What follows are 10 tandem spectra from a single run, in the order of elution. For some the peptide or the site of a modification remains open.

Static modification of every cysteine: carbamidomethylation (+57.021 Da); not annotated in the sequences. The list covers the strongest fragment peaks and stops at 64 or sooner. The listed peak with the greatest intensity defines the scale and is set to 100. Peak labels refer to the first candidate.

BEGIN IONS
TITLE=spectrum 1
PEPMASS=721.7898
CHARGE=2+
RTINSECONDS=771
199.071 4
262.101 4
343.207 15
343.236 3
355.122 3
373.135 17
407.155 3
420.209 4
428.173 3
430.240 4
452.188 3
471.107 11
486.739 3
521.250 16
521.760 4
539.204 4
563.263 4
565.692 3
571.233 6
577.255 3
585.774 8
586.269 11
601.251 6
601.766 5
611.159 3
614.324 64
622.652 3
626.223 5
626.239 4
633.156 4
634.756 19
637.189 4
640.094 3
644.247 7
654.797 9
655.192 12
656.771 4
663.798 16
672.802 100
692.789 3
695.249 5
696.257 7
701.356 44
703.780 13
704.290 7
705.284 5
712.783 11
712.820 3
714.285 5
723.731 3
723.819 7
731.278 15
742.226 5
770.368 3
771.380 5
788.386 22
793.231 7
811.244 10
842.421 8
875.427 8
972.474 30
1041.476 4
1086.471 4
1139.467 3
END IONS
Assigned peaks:
- 343.207: y3 +PAR
- 430.240: y4 +S
- 614.324: y6 +PS
- 701.356: y7 +S
- 788.386: y8 +S
- 875.427: y9 +S
- 972.474: y10 +P
- 486.739: y10(2+)
- 1139.467: y11 +S(ph)
- 634.756: y12(2+) +E
- 471.107: b4
- 655.192: b6 +PS
- 742.226: b7 +S
- 770.368: y8-18
- 521.250: y11-98(2+)
- 585.774: y12-98(2+)
- 626.239: y12-17(2+)
- 373.135: b4-98
- 637.189: b6-18
- 644.247: b7-98
- 731.278: b8-98
- 811.244: b8-18
- 672.802: prec-98(2+)
- 712.783: prec-18(2+)
- 262.101: internal SSS
Proposed sequence: SSES(ph)PSSSPSSPAR
Conf.: 0.99
Monoisotopic mass: 1441.5722 Da; Cleavages seen: 9 of 13; Species: Homo sapiens

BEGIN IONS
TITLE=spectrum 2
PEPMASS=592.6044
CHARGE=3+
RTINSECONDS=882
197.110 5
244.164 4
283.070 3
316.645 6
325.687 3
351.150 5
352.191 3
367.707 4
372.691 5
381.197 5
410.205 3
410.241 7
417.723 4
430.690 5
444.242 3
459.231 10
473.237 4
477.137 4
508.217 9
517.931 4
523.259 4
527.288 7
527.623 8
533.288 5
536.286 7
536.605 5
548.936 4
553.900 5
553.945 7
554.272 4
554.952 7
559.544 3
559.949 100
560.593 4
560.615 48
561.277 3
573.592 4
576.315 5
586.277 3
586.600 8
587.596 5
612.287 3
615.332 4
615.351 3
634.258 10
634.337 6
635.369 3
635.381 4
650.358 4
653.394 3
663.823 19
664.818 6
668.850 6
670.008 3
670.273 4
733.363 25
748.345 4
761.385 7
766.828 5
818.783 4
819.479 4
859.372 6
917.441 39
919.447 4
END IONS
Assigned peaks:
- 244.164: y2 +PK
- 508.217: y4 +PS(ph)
- 733.363: y6 +PK
- 917.441: y8 +PS
- 459.231: y8(2+)
- 523.259: y9(2+) +Q
- 663.823: y12(2+) +PSP
- 517.931: y14(3+) +PK
- 634.258: b6
- 859.372: b8 +PQ
- 766.828: b14(2+)
- 410.241: y4-98
- 635.381: y6-98
- 819.479: y8-98
- 352.191: b4-98
- 536.286: b6-98
- 761.385: b8-98
- 381.197: b8-98(2+)
- 473.237: b10-98(2+)
- 634.337: b13-98(2+)
- 559.949: prec-98(3+)
- 586.600: prec-18(3+)
- 410.205: internal PSPQ
Proposed sequence: GS(ph)PKPSPQPSPKPS(ph)PK
Conf.: 0.98
Monoisotopic mass: 1774.8056 Da; Cleavages seen: 8 of 15; Species: Homo sapiens

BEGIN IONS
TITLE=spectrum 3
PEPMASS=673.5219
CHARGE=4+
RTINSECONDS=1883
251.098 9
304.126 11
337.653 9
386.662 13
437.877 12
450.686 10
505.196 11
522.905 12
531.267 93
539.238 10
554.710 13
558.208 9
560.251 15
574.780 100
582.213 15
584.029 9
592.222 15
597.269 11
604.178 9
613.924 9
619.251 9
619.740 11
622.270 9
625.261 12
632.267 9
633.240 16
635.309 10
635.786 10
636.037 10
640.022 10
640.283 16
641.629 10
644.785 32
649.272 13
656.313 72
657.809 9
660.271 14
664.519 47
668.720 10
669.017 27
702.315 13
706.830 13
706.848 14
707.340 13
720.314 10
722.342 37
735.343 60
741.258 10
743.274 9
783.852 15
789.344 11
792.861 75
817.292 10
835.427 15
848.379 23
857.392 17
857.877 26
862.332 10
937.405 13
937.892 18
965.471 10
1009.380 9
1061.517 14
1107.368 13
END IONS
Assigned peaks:
- 635.309: y4
- 722.342: y5 +S
- 835.427: y6 +I
- 1061.517: y8 +PE
- 531.267: y8(2+)
- 574.780: y9(2+) +S
- 656.313: y10(2+) +Y
- 437.877: y10(3+)
- 706.848: y11(2+) +T
- 735.343: y12(2+) +G
- 792.861: y13(2+) +D
- 857.392: y14(2+) +E
- 937.405: y15(2+) +C
- 625.261: y15(3+)
- 1107.368: b8
- 783.852: y13-18(2+)
- 848.379: y14-18(2+)
- 720.314: b6-98
- 1009.380: b8-98
- 505.196: b8-98(2+)
- 669.017: prec-18(4+)
Proposed sequence: EKTYS(ph)ECEDGTYSPEISWHHR
Conf.: 0.45
Alternatives: EKT(ph)YSECEDGTYSPEISWHHR (confidence 0.45); EKTY(ph)SECEDGTYSPEISWHHR (confidence 0.10)
Species: Homo sapiens

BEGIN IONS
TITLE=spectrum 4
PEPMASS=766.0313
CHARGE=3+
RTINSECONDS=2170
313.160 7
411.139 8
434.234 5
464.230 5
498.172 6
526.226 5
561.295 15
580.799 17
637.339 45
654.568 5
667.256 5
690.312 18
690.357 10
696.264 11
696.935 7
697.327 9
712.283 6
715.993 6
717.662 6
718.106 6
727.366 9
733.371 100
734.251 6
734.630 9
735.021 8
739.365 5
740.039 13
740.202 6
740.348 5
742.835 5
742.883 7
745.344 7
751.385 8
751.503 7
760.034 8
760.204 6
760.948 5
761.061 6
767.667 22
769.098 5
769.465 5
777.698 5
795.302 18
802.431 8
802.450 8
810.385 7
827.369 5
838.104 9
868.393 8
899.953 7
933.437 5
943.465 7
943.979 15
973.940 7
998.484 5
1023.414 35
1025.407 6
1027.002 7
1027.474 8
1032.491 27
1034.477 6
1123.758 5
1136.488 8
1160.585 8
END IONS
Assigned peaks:
- 561.295: y5
- 802.450: y7 +LQ
- 1032.491: y9 +DD
- 1160.585: y10 +K
- 580.799: y10(2+)
- 637.339: y11(2+) +L
- 751.385: y13(2+) +LD
- 899.953: y16(2+) +PAE
- 943.465: y17(2+) +S
- 411.139: b3 +RS(ph)S
- 498.172: b4 +S
- 795.302: b7 +PAE
- 1023.414: b9 +LD
- 1136.488: b10 +L
- 690.312: b12(2+) +KD
- 868.393: b15(2+) +DLQ
- 742.883: y13-17(2+)
- 313.160: b3-98
- 697.327: b7-98
- 973.940: b17-18(2+)
- 733.371: prec-98(3+)
- 760.034: prec-18(3+)
Proposed sequence: RS(ph)SSPAELDLKDDLQQTQGK
Conf.: 0.30
Alternatives: RSS(ph)SPAELDLKDDLQQTQGK (confidence 0.30); RSSS(ph)PAELDLKDDLQQTQGK (confidence 0.30)
Species: Homo sapiens

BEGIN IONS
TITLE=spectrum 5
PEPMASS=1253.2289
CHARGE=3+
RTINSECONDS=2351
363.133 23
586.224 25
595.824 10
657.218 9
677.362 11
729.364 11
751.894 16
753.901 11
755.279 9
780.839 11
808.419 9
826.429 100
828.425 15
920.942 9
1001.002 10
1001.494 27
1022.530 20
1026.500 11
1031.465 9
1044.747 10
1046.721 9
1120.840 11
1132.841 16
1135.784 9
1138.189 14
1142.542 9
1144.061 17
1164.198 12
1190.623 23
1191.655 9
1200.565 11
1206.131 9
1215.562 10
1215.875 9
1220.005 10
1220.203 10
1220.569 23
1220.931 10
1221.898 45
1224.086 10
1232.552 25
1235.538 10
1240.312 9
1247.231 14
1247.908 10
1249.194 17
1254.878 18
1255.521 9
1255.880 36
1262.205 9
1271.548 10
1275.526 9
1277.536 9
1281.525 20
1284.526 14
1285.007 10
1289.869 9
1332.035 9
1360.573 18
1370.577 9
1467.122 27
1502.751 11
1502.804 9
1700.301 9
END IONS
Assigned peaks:
- 729.364: y7
- 826.429: y8 +P
- 1190.623: y12
- 595.824: y12(2+)
- 1502.804: y15 +PNT
- 751.894: y15(2+)
- 1001.002: y20(2+)
- 363.133: b3 +M(ox)SQ
- 1284.526: b24(2+)
- 808.419: y8-18
- 586.224: b6-98
- 1235.538: b24-98(2+)
- 1275.526: b24-18(2+)
- 1220.569: prec-98(3+)
- 1247.231: prec-18(3+)
Proposed sequence: M(ox)SQPGS(ph)PS(ph)PKTPTPSTPGDTQPNTPAPVPPAEDGIK
Conf.: 0.10
Alternatives: M(ox)SQPGS(ph)PSPKTPT(ph)PSTPGDTQPNTPAPVPPAEDGIK (confidence 0.10); M(ox)SQPGS(ph)PSPKT(ph)PTPSTPGDTQPNTPAPVPPAEDGIK (confidence 0.10); M(ox)SQPGS(ph)PSPKTPTPST(ph)PGDTQPNTPAPVPPAEDGIK (confidence 0.05); something unlisted (confidence 0.65)

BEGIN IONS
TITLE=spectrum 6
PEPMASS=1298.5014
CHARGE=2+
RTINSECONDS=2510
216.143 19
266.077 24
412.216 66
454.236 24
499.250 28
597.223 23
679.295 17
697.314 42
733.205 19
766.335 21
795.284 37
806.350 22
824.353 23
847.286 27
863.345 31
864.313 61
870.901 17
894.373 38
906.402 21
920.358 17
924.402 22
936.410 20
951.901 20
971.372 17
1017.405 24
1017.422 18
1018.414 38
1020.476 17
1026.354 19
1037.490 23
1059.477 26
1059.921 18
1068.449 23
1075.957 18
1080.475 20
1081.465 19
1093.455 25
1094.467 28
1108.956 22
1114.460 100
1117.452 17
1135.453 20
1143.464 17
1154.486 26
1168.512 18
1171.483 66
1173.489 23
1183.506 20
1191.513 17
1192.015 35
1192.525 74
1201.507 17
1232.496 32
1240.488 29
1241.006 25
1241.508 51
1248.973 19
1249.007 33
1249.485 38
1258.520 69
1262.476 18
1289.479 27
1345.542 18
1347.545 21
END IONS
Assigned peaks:
- 266.077: y2 +SC
- 863.345: y7
- 920.358: y8 +G
- 1017.405: y9 +P
- 1114.460: y10 +P
- 1171.483: y11 +G
- 1258.520: y12 +S
- 1345.542: y13 +S
- 597.223: b5
- 412.216: b4-98
- 499.250: b5-98
- 795.284: b7-98
- 1240.488: b12-98
- 1249.485: prec-98(2+)
- 1289.479: prec-18(2+)
Proposed sequence: TLS(ph)QSS(ph)ESGTLSSGPPGHTMEVSC
Conf.: 0.25
Alternatives: T(ph)LSQSS(ph)ESGTLSSGPPGHTMEVSC (confidence 0.15); TLS(ph)QSSESGT(ph)LSSGPPGHTMEVSC (confidence 0.15); TLS(ph)QSSES(ph)GTLSSGPPGHTMEVSC (confidence 0.10); something unlisted (confidence 0.35)

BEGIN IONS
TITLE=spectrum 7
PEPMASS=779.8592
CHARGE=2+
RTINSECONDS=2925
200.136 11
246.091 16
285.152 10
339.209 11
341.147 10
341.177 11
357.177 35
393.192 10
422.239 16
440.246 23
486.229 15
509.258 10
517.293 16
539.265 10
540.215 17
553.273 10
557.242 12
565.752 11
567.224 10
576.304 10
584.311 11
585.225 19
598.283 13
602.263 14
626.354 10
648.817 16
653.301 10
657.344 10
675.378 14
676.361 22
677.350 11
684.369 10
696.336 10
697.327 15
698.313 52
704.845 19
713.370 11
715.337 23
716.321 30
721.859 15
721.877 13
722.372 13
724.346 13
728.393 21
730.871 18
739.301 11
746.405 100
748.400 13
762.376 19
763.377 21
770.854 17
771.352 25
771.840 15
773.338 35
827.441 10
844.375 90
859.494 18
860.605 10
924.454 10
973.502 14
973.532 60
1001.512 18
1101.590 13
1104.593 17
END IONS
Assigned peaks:
- 716.321: y6
- 773.338: y7 +G
- 844.375: y8 +A
- 357.177: b3 +QDL
- 602.263: b5 +MN
- 715.337: b6 +I
- 517.293: y5-98
- 675.378: y7-98
- 746.405: y8-98
- 859.494: y9-98
- 973.532: y10-98
- 1104.593: y11-98
- 585.225: b5-17
- 697.327: b6-18
- 698.313: b6-17
- 730.871: prec-98(2+)
- 770.854: prec-18(2+)
- 771.352: prec-17(2+)
- 246.091: internal MN
Proposed sequence: QDLMNIAGTTLSS(ph)K
Conf.: 0.85
Alternatives: QDLMNIAGTTLS(ph)SK (confidence 0.10)
Monoisotopic mass: 1557.7110 Da; Cleavages seen: 5 of 13; Species: Homo sapiens

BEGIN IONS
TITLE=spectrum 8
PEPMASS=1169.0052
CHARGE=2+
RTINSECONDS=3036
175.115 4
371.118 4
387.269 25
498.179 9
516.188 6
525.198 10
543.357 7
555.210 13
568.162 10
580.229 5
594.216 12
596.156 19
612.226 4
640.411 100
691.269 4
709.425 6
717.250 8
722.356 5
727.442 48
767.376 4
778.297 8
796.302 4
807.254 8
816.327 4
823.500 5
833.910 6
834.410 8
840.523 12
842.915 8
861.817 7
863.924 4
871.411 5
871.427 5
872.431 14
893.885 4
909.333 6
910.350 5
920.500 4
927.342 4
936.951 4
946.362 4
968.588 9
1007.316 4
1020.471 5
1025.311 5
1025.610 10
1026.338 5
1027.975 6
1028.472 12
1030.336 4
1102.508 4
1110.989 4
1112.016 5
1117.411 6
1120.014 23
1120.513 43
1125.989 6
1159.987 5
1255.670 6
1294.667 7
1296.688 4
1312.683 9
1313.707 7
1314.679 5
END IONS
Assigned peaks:
- 175.115: y1 +R
- 387.269: y3 +LV
- 543.357: y5 +GV
- 640.411: y6 +P
- 727.442: y7 +S
- 840.523: y8 +L
- 968.588: y9 +Q
- 1025.610: y10 +G
- 1255.670: y12 +DD
- 1312.683: y13 +G
- 722.356: y14(2+) +M
- 842.915: y17(2+) +PGS
- 871.427: y18(2+) +G
- 596.156: b5
- 807.254: b8 +GPG
- 1025.311: b10 +SM
- 709.425: y7-18
- 823.500: y8-17
- 1294.667: y13-18
- 833.910: y17-18(2+)
- 834.410: y17-17(2+)
- 1027.975: y21-18(2+)
- 1028.472: y21-17(2+)
- 498.179: b5-98
- 555.210: b6-98
- 796.302: b9-98
- 927.342: b10-98
- 1007.316: b10-18
- 568.162: a5
- 1120.014: prec-98(2+)
- 1159.987: prec-18(2+)
- 1120.513: prec-98(2+) 13C
Proposed sequence: S(ph)PSDEGPGSMGDDGQLSPGVLVR
Conf.: 0.65
Alternatives: SPS(ph)DEGPGSMGDDGQLSPGVLVR (confidence 0.30)
Species: Homo sapiens

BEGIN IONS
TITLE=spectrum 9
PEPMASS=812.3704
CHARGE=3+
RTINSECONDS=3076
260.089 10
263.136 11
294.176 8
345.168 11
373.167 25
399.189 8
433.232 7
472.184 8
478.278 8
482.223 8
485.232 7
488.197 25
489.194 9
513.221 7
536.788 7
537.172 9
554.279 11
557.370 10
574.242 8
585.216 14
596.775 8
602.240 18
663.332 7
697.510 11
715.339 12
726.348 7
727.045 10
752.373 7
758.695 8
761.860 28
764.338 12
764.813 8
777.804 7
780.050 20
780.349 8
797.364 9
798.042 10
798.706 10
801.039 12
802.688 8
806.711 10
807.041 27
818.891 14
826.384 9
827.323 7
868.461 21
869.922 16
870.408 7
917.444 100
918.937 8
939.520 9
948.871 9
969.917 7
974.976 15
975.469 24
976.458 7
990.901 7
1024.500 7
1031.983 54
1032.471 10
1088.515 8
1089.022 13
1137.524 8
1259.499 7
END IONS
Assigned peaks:
- 482.223: y8(2+)
- 761.860: y13(2+)
- 917.444: y16(2+) +PTL
- 1031.983: y18(2+) +DN
- 1088.515: y19(2+) +I
- 260.089: b3 +GSD
- 373.167: b4 +I
- 488.197: b5 +D
- 602.240: b6 +N
- 433.232: y8-98(2+)
- 868.461: y16-98(2+)
- 1137.524: y20-17(2+)
- 585.216: b6-17
- 574.242: a6
- 806.711: prec-17(3+)
- 807.041: prec-17(3+) 13C
- 1089.022: y19(2+) 13C
Proposed sequence: GSDIDNPTLTVMDISPPSRS(ph)PR
Conf.: 0.40
Alternatives: GSDIDNPTLTVMDIS(ph)PPSRSPR (confidence 0.35); GSDIDNPTLTVMDISPPS(ph)RSPR (confidence 0.10)
Species: Homo sapiens

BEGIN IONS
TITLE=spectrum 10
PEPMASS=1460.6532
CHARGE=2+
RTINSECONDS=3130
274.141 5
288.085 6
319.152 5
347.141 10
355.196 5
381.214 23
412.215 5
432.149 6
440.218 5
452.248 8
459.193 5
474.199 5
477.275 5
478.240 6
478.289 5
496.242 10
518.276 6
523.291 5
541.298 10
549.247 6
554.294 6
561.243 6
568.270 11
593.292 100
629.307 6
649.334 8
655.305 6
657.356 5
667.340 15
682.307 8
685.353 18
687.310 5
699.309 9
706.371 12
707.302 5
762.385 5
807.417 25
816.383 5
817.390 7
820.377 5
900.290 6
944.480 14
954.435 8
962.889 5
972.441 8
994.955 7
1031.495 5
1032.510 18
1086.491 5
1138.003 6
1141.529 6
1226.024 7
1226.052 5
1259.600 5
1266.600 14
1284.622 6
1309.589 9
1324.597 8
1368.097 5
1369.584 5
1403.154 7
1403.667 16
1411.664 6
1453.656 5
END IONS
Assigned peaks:
- 381.214: y3 +FSK
- 496.242: y4 +D
- 593.292: y5 +P
- 706.371: y6 +L
- 807.417: y7 +T
- 944.480: y8 +H
- 1031.495: y9 +S
- 1226.024: y24(2+)
- 274.141: b3 +VSS
- 541.298: b6 +PVA
- 685.353: b8 +SG
- 816.383: b9 +M
- 1138.003: y22-18(2+)
- 1141.529: y23-98(2+)
- 452.248: b5-18
- 523.291: b6-18
- 667.340: b8-18
- 972.441: b11-98
- 657.356: a8
- 1411.664: prec-98(2+)
- 355.196: internal SPVA
- 412.215: internal PVASG
Proposed sequence: VSSPVASGMSS(ph)PSGGSTVSFSHTLPDFSK
Conf.: 0.30
Alternatives: VSSPVASGMSSPSGGSTVS(ph)FSHTLPDFSK (confidence 0.20); VSSPVASGMSSPSGGS(ph)TVSFSHTLPDFSK (confidence 0.10); VSSPVASGMSSPSGGST(ph)VSFSHTLPDFSK (confidence 0.05); something unlisted (confidence 0.35)

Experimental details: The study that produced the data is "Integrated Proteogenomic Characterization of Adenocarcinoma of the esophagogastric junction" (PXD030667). Organism of origin: Homo sapiens. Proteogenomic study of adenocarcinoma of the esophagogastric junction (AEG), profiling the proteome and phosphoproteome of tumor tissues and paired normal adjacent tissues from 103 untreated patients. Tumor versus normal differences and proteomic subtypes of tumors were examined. Peptides were produced with trypsin as the protease. What were the spectra measured on? autoflex.